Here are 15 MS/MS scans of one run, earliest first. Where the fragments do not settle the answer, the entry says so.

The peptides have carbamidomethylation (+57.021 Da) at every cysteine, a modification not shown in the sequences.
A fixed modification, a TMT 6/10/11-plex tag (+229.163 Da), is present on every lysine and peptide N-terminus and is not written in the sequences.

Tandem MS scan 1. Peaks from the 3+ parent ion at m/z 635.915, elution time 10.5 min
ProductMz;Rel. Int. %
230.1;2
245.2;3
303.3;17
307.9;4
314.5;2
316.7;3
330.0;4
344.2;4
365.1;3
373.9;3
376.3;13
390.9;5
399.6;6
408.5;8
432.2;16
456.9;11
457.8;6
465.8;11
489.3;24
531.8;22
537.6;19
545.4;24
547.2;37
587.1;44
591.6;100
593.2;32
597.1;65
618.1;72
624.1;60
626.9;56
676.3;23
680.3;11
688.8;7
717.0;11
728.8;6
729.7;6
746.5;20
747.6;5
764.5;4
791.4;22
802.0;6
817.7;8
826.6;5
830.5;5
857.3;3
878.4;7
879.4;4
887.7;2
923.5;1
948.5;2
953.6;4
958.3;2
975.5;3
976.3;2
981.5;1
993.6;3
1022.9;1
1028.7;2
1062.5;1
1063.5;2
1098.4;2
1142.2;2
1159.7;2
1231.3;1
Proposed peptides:
1. NSNSNS[+79.9663]DSDEDEQR: 85%
2. NSNS[+79.9663]NSDSDEDEQR: 10%
Calculated mass: 1904.7224 Da; Protein match: RNA polymerase-associated protein CTR9 homolog (CTR9, Q6PD62); Species: Homo sapiens; Observed mass: 1904.723 Da
Annotated peaks (top candidate): 303.3 (y2); 344.2 (b1); 432.2 (y3); 465.8 (b7-H3PO4^2); 531.8 (y9-H3PO4^2); 545.4 (b3); 547.2 (y4); 676.3 (y5); 680.3 (b10^2); 728.8 (b11-H2O^2); 746.5 (b5); 747.6 (b5 iso1); 791.4 (y6); 817.7 (b13-H3PO4^2); 857.3 (b13-H2O^2); 878.4 (y7); 879.4 (y7 iso1); 975.5 (y8-H2O); 976.3 (y8-H2O iso1); 1062.5 (y9-H3PO4); 1098.4 (b8-NH3)

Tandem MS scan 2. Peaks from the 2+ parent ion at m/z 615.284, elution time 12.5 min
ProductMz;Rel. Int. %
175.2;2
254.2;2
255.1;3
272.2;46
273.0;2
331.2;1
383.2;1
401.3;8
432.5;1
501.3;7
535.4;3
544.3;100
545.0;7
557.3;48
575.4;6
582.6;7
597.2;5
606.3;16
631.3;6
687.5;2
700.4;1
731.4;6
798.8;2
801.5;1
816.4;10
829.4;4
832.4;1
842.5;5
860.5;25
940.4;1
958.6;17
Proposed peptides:
1. TTS[+79.9663]TEEPR: 95%
Calculated mass: 1228.5540 Da; Protein match: Intermembrane lipid transfer protein VPS13D (VPS13D, Q5THJ4); Species: Homo sapiens; Observed mass: 1228.553 Da
Annotated peaks: 175.2 (y1); 254.2 (y2-H2O); 255.1 (y2-NH3); 272.2 (y2); 331.2 (b1); 401.3 (y3); 501.3 (b3-H3PO4); 606.3 (p-H2O^2); 631.3 (y5); 731.4 (b5-H3PO4); 801.5 (y7-H3PO4); 829.4 (b5); 860.5 (b6-H3PO4); 940.4 (b6-H2O); 958.6 (b6)

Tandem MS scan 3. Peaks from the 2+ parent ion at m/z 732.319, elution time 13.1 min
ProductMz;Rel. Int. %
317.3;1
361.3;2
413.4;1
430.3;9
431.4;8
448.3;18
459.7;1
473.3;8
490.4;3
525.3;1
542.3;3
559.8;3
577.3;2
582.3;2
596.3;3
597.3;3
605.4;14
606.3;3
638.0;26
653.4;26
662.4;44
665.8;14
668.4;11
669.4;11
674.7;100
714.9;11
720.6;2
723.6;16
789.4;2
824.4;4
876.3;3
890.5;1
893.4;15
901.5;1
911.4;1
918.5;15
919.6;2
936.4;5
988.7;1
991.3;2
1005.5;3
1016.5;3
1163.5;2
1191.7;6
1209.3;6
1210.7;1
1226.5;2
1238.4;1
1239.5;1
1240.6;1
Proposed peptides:
1. SRS[+79.9663]CSESWR: 80%
2. SRSCS[+79.9663]ESWR: 20%
Protein match: Rho guanine nucleotide exchange factor 18 (ARHGEF18, Q6ZSZ5); Species: Homo sapiens; Observed mass: 1462.623 Da
Annotated peaks (top candidate): 361.3 (y2); 430.3 (y3-H2O); 448.3 (y3); 473.3 (b2); 542.3 (b3-H3PO4); 596.3 (b8-H3PO4^2); 723.6 (p-H2O^2); 789.4 (b5-H3PO4); 824.4 (y6); 893.4 (y7-H3PO4); 918.5 (b6-H3PO4); 919.6 (b6-H3PO4 iso1); 1005.5 (b7-H3PO4); 1016.5 (b6); 1191.7 (b8-H3PO4)

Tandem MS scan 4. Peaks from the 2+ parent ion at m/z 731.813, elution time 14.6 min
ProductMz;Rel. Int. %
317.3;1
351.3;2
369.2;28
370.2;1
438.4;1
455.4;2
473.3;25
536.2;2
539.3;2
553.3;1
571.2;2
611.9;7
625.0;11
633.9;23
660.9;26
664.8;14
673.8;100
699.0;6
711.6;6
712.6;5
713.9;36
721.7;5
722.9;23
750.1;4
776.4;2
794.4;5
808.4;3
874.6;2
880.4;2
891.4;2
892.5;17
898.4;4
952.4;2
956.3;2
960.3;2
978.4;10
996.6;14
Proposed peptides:
1. SSS[+79.9663]PASTS[+79.9663]PPR: 75%
2. SS[+79.9663]SPASTS[+79.9663]PPR: 15%
3. S[+79.9663]SSPASTS[+79.9663]PPR: 5%
Protein match: T-complex protein 11-like protein 2 (TCP11L2, Q8N4U5); Species: Homo sapiens; Observed mass: 1461.611 Da
Annotated peaks (top candidate): 351.3 (y3-H2O); 369.2 (y3); 370.2 (y3 iso1); 473.3 (b3-H3PO4); 536.2 (y4); 539.3 (y5-H3PO4); 571.2 (b3); 722.9 (p-H2O^2); 794.4 (y8-H3PO4); 808.4 (b6-H2O); 892.5 (y8); 996.6 (b8-H3PO4)

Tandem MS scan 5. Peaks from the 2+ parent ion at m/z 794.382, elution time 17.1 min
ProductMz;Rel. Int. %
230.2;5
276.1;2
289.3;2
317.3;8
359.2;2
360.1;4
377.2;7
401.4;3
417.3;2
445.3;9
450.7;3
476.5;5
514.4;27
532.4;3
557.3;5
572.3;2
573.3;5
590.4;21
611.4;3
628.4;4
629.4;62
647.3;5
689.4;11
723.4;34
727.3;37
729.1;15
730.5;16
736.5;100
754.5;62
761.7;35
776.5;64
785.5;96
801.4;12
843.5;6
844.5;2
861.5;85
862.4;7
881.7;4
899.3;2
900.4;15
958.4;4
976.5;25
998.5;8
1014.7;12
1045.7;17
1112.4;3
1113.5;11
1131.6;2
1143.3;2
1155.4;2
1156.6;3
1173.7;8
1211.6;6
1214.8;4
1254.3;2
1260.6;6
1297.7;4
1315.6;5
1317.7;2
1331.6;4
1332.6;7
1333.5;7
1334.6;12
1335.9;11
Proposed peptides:
1. SQS[+79.9663]DTAVNVTTR: 99%
Calculated mass: 1586.7504 Da; Protein match: Synaptotagmin-like protein 3 (SYTL3, Q4VX76); Species: Homo sapiens; Observed mass: 1586.749 Da
Annotated peaks: 276.1 (y2); 289.3 (a1); 317.3 (b1); 359.2 (y3-H2O); 360.1 (y3-NH3); 377.2 (y3); 417.3 (a2); 445.3 (b2); 514.4 (b3-H3PO4); 573.3 (y5-NH3); 590.4 (y5); 629.4 (b4-H3PO4); 689.4 (y6); 727.3 (b4); 730.5 (b5-H3PO4); 785.5 (p-H2O^2); 801.4 (b6-H3PO4); 843.5 (y8-H2O); 861.5 (y8); 862.4 (y8 iso1); 899.3 (b6); 900.4 (b7-H3PO4); 976.5 (y9); 998.5 (b7); 1045.7 (y10-H3PO4); 1112.4 (b8); 1113.5 (b9-H3PO4); 1173.7 (y11-H3PO4); 1211.6 (b9); 1214.8 (b10-H3PO4); 1315.6 (b11-H3PO4)

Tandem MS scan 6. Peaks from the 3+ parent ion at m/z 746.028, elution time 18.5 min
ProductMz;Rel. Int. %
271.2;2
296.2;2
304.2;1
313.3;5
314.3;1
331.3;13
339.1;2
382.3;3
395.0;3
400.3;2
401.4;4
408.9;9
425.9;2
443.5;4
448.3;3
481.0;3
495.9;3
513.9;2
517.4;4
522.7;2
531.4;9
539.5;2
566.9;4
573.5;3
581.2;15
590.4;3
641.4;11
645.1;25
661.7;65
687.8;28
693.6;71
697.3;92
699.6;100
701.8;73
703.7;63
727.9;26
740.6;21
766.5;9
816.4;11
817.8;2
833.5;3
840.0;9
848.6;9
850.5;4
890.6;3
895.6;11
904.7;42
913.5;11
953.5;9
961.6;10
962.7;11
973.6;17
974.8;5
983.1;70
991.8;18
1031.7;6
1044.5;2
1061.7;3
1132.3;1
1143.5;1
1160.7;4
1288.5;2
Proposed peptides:
1. GRFPESSAVQS[+79.9663]SSFERR: 35%
2. GRFPESSAVQSSS[+79.9663]FERR: 35%
3. GRFPESSAVQSS[+79.9663]SFERR: 25%
Protein match: SAFB-like transcription modulator (SLTM, Q9NWH9); Species: Homo sapiens; Observed mass: 2235.062 Da
Annotated peaks (top candidate): 313.3 (y2-H2O); 331.3 (y2); 408.9 (b5^2); 425.9 (y7-H3PO4^2); 443.5 (b2); 495.9 (b7^2); 531.4 (b8^2); 573.5 (b3-NH3); 581.2 (b9^2); 645.1 (b10^2); 766.5 (b13-H3PO4^2 or y13-H2O^2); 816.4 (b5); 840.0 (b14-H3PO4^2); 848.6 (y15-H3PO4^2); 850.5 (y7-H3PO4); 904.7 (b15-H3PO4^2); 953.5 (b15^2); 962.7 (a7); 973.6 (b7-NH3); 974.8 (b7-NH3 iso1); 1031.7 (b16^2); 1061.7 (b8); 1160.7 (b9)

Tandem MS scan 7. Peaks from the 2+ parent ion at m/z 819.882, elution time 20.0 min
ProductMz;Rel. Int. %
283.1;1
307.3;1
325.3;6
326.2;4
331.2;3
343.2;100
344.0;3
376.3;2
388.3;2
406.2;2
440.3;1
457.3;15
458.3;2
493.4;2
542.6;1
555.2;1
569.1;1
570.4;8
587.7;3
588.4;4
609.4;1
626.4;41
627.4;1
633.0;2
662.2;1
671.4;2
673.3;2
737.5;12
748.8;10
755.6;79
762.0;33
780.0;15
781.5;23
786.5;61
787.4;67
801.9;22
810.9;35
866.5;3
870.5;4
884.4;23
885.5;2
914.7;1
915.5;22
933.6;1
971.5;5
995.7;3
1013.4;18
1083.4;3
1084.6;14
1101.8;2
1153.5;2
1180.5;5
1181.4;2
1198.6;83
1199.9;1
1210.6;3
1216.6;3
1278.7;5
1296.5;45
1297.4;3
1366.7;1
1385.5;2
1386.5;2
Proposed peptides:
1. TGS[+79.9663]LTDEPADPAR: 99%
Calculated mass: 1637.7501 Da; Protein match: Codanin-1 (CDAN1, Q8IWY9); Species: Homo sapiens; Observed mass: 1637.749 Da
Annotated peaks: 325.3 (y3-H2O); 331.2 (b1); 343.2 (y3); 388.3 (b2); 457.3 (b3-H3PO4); 570.4 (b4-H3PO4); 626.4 (y6); 627.4 (y6 iso1); 671.4 (b5-H3PO4); 737.5 (y7-H2O); 755.6 (y7); 786.5 (b6-H3PO4); 810.9 (p-H2O^2); 866.5 (b6-H2O); 870.5 (y8); 884.4 (b6); 885.5 (b6 iso1); 915.5 (b7-H3PO4); 971.5 (y9); 1013.4 (b7); 1084.6 (y10); 1198.6 (b10-H3PO4); 1210.6 (y12-H3PO4); 1278.7 (b10-H2O); 1296.5 (b10); 1297.4 (b10 iso1); 1366.7 (b12-H3PO4)

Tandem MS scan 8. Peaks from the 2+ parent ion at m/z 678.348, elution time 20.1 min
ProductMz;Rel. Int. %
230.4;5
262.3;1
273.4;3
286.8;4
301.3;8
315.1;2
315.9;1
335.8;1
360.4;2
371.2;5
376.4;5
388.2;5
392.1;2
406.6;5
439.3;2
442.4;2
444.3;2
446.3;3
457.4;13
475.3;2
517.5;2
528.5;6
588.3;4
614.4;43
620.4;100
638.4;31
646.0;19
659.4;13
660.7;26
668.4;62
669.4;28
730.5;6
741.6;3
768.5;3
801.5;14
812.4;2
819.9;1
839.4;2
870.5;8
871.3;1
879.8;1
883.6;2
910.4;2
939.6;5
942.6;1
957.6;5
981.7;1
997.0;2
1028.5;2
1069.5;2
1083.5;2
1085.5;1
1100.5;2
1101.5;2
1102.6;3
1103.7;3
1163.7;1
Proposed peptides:
1. ASS[+79.9663]AAAAAALSR: 95%
Calculated mass: 1354.6809 Da; Protein match: E3 ubiquitin-protein ligase RNF169 (RNF169, Q8NCN4); Species: Homo sapiens; Observed mass: 1354.681 Da
Annotated peaks: 273.4 (a1); 301.3 (b1); 388.2 (b2); 446.3 (y4); 457.4 (b3-H3PO4); 588.3 (y6); 659.4 (y7); 730.5 (y8); 741.6 (b7-H3PO4); 768.5 (b6); 801.5 (y9); 812.4 (b8-H3PO4); 839.4 (b7); 870.5 (y10-H3PO4); 871.3 (y10-H3PO4 iso1); 883.6 (b9-H3PO4); 957.6 (y11-H3PO4)

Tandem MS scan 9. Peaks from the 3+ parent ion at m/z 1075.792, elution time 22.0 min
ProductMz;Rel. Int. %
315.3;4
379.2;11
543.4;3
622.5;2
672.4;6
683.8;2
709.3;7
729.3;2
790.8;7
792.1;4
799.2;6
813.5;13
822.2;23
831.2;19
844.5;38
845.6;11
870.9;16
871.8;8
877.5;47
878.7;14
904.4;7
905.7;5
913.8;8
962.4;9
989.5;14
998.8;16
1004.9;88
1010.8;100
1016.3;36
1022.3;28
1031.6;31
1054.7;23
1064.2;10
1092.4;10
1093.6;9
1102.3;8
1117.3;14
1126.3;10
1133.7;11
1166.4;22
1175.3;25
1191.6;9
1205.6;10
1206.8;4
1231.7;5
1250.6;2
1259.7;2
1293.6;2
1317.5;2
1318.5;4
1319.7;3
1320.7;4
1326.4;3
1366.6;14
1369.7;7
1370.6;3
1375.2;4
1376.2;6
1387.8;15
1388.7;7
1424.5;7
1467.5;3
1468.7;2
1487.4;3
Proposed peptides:
1. ALEEGDGSVSGSS[+79.9663]PRS[+79.9663]DISQPASQDGM[+15.9949]R: 85%
Calculated mass: 3224.3533 Da; Protein match: Formin-binding protein 4 (FNBP4, Q8N3X1); Species: Homo sapiens; Observed mass: 3224.354 Da
Annotated peaks: 379.2 (y3); 543.4 (b3); 622.5 (y5); 672.4 (b4); 709.3 (y6); 792.1 (b14^2); 813.5 (y14-H2O^2); 822.2 (y14^2 or y15-H3PO4^2); 844.5 (b6); 845.6 (b6 iso1); 870.9 (y15^2); 877.5 (y8); 878.7 (y8 iso1); 904.4 (b16-H3PO4^2); 962.4 (b17-H3PO4^2); 1010.8 (b17^2); 1092.4 (y10); 1093.6 (y10 iso1); 1102.3 (b19-H2O^2); 1126.3 (b20-H3PO4^2); 1175.3 (b20^2); 1191.6 (y22^2); 1205.6 (y11); 1206.8 (y11 iso1); 1231.7 (b11); 1320.7 (y12); 1366.6 (b24^2); 1375.2 (b25-H3PO4^2); 1387.8 (b13-H3PO4); 1388.7 (b13-H3PO4 iso1)

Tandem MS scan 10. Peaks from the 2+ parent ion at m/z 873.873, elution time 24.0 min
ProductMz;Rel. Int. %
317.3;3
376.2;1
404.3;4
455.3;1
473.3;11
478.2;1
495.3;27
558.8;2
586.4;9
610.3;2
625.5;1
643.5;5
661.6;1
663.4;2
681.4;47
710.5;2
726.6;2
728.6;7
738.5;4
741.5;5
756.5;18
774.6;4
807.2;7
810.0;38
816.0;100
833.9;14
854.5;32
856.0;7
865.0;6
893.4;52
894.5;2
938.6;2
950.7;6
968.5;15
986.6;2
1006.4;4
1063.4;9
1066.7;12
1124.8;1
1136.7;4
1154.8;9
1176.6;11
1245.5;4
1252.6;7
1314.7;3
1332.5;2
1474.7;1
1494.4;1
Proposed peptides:
1. SSS[+79.9663]LGIPDADCCR: 95%
Calculated mass: 1745.7317 Da; Protein match: Mitogen-activated protein kinase kinase kinase kinase 1 (MAP4K1, Q92918); Species: Homo sapiens; Observed mass: 1745.731 Da
Annotated peaks: 317.3 (b1); 404.3 (b2); 473.3 (b3-H3PO4); 478.2 (y3-NH3); 495.3 (y3); 586.4 (b4-H3PO4); 610.3 (y4); 643.5 (b5-H3PO4); 681.4 (y5); 741.5 (b5); 756.5 (b6-H3PO4); 854.5 (b6); 865.0 (p-H2O^2); 893.4 (y7); 894.5 (y7 iso1); 968.5 (b8-H3PO4); 1006.4 (y8); 1063.4 (y9); 1066.7 (b8); 1154.8 (b10-H3PO4); 1176.6 (y10); 1245.5 (y11-H3PO4); 1252.6 (b10); 1314.7 (b11-H3PO4); 1332.5 (y12-H3PO4); 1474.7 (b12-H3PO4)

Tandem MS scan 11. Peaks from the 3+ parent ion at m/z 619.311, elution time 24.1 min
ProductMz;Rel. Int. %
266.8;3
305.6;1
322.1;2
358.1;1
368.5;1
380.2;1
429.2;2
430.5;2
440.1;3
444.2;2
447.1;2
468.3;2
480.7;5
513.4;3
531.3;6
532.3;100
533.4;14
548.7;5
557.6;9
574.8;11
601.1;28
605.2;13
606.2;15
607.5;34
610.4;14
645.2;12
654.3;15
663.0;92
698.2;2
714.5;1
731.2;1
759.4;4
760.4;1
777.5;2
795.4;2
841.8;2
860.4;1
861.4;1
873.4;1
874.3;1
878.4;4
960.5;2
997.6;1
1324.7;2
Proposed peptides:
1. TIS[+79.9663]PSTSNNIPLM[+15.9949]R: 98%
Calculated mass: 1854.9114 Da; Observed mass: 1854.911 Da
Annotated peaks: 266.8 (y4^2); 444.2 (b2); 480.7 (y8^2); 513.4 (b3-H3PO4); 531.3 (y9^2); 532.3 (y4); 533.4 (y4 iso1); 557.6 (b9-H3PO4^2); 574.8 (y10^2); 606.2 (b9^2); 610.4 (b4-H3PO4); 645.2 (y5); 654.3 (b10-H2O^2 or b10-NH3^2); 663.0 (b10^2); 759.4 (y6); 760.4 (y6 iso1); 777.5 (b5-H2O); 795.4 (b5); 873.4 (y7); 878.4 (b6-H2O); 960.5 (y8); 1324.7 (b10)

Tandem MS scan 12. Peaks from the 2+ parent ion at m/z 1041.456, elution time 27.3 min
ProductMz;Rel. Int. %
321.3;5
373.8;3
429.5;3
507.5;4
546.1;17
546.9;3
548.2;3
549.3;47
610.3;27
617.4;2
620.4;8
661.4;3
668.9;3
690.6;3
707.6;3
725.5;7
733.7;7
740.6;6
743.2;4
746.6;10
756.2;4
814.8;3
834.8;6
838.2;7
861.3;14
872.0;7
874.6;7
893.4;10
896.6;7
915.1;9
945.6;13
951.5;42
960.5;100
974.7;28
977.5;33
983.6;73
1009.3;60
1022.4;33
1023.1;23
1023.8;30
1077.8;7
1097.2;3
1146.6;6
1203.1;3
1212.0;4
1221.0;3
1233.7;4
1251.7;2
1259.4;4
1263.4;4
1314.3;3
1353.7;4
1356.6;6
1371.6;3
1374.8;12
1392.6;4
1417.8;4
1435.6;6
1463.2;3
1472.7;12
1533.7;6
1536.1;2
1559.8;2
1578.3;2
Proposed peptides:
1. GFDALQESS[+79.9663]LDSGM[+15.9949]SGR: 80%
2. GFDALQES[+79.9663]SLDSGM[+15.9949]SGR: 20%
Protein match: E1A-binding protein p400 (EP400, Q96L91); Species: Homo sapiens; Observed mass: 2080.897 Da
Annotated peaks (top candidate): 549.3 (b3); 610.3 (y6); 620.4 (b4); 725.5 (y7); 861.3 (b6); 1146.6 (b9-H3PO4); 1251.7 (y12-H3PO4); 1374.8 (b11-H3PO4); 1435.6 (y14-H3PO4); 1472.7 (b11); 1533.7 (y14); 1559.8 (b12)

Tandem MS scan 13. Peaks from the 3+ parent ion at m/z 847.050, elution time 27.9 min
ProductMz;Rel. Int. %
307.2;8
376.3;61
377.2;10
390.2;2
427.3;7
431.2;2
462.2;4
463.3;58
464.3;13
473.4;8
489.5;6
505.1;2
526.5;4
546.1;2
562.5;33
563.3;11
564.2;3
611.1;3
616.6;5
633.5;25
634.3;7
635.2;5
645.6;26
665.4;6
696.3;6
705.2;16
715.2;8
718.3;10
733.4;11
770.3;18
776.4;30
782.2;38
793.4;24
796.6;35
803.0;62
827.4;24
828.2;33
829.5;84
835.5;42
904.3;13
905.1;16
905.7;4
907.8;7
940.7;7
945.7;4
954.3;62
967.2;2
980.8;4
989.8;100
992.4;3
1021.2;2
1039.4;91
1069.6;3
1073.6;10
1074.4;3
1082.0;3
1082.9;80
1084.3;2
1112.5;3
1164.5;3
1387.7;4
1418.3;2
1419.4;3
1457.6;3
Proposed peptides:
1. CGS[+79.9663]PSDSSTTEEMEVAVSK: 35%
2. CGSPSDS[+79.9663]STTEEMEVAVSK: 30%
3. CGSPSDSS[+79.9663]TTEEMEVAVSK: 15%
4. CGSPS[+79.9663]DSSTTEEMEVAVSK: 10%
Protein match: RAC-beta serine/threonine-protein kinase (AKT2, P31751); Species: Homo sapiens; Observed mass: 2538.128 Da
Annotated peaks (top candidate): 307.2 (b4-H3PO4^2); 376.3 (y1); 377.2 (y1 iso1); 390.2 (b1); 463.3 (y2); 464.3 (y2 iso1); 546.1 (b9-H3PO4^2); 562.5 (y3); 563.3 (y3 iso1); 633.5 (y4); 634.3 (y4 iso1); 645.6 (b10^2); 718.3 (y11-H2O^2 or y11-NH3^2); 770.3 (y12^2 or a5); 904.3 (b14^2); 905.1 (b15-H3PO4^2); 940.7 (b16-H3PO4^2); 954.3 (b15^2); 989.8 (b16^2); 992.4 (y7); 1039.4 (b17^2); 1073.6 (b18-H2O^2); 1082.9 (b18^2); 1418.3 (b11)

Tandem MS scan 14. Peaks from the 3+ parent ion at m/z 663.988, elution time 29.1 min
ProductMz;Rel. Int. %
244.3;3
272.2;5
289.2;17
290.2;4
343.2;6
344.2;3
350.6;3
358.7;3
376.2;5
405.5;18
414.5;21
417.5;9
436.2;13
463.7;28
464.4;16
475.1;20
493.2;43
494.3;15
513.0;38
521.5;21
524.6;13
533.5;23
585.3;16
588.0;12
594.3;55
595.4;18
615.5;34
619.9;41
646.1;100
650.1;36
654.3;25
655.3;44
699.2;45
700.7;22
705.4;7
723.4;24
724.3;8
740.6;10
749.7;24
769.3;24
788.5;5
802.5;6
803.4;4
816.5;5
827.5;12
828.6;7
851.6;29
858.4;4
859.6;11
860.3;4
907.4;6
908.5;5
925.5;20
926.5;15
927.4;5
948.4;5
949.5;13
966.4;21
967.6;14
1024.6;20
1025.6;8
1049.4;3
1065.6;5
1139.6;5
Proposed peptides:
1. LISS[+79.9663]SQVDQETGFNR: 50%
2. LIS[+79.9663]SSQVDQETGFNR: 40%
3. LISSS[+79.9663]QVDQETGFNR: 10%
Protein match: E3 ubiquitin-protein ligase Praja-2 (PJA2, O43164); Species: Homo sapiens; Observed mass: 1988.942 Da
Annotated peaks (top candidate): 289.2 (y2); 343.2 (b1); 436.2 (y3); 463.7 (b7-H3PO4^2 or b6^2); 493.2 (y4); 494.3 (y4 iso1); 513.0 (b7^2); 521.5 (b8-H3PO4^2); 533.5 (y9^2); 585.3 (b9-H3PO4^2); 594.3 (y5); 595.4 (y5 iso1); 650.1 (b10-H3PO4^2); 699.2 (b10^2); 700.7 (b11-H3PO4^2); 705.4 (y6-H2O); 723.4 (y6); 749.7 (b11^2); 802.5 (b13-H3PO4^2); 827.5 (b6-H3PO4); 828.6 (b6-H3PO4 iso1); 851.6 (b13^2); 859.6 (b14-H3PO4^2); 925.5 (b6); 948.4 (y8-H2O); 966.4 (y8); 967.6 (y8 iso1); 1024.6 (b7); 1025.6 (b7 iso1); 1065.6 (y9); 1139.6 (b8)

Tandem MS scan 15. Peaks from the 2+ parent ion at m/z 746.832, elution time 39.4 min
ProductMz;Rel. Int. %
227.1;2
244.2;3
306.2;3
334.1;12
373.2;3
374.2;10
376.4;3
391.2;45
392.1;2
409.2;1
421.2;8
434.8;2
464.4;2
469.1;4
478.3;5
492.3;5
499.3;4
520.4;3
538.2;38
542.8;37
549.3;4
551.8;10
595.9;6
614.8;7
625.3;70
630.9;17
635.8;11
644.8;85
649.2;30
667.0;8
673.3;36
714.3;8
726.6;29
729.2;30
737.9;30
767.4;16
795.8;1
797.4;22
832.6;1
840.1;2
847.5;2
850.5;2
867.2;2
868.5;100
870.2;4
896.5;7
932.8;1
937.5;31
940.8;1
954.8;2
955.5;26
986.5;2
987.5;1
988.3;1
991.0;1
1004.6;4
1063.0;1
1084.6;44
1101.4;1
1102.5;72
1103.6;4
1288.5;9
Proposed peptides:
1. SS[+79.9663]LEAASFWGE: 65%
2. S[+79.9663]SLEAASFWGE: 35%
Protein match: Serine/threonine-protein kinase RIO2 (RIOK2, Q9BVS4); Species: Homo sapiens; Observed mass: 1491.649 Da
Annotated peaks (top candidate): 373.2 (y3-H2O); 374.2 (y3-NH3); 391.2 (y3); 392.1 (y3 iso1); 499.3 (b3-H3PO4); 520.4 (y4-H2O); 538.2 (y4); 625.3 (y5); 726.6 (b4); 737.9 (p-H2O^2); 767.4 (y7); 797.4 (b5); 868.5 (b6); 896.5 (y8); 937.5 (b7-H2O); 955.5 (b7); 1004.6 (b8-H3PO4); 1084.6 (b8-H2O); 1102.5 (b8); 1103.6 (b8 iso1); 1288.5 (b9)

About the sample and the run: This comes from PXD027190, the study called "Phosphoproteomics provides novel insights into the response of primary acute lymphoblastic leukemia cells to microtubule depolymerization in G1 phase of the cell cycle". Derived from Homo sapiens. The study asks which protein expression and phosphorylation changes follow microtubule depolymerization by vincristine in G1-phase primary acute lymphoblastic leukemia cells. Elutriated G1 cells were treated with vehicle or vincristine for 12 h, with or without palbociclib pretreatment to block death induction, in biological triplicate and measured by TMT-multiplexed phosphoproteomics and total proteomics. Peptides were generated by digestion with trypsin. For these measurements the instrument was Orbitrap Fusion Lumos. Fragments were measured at unit resolution, so match them within 0.5 m/z.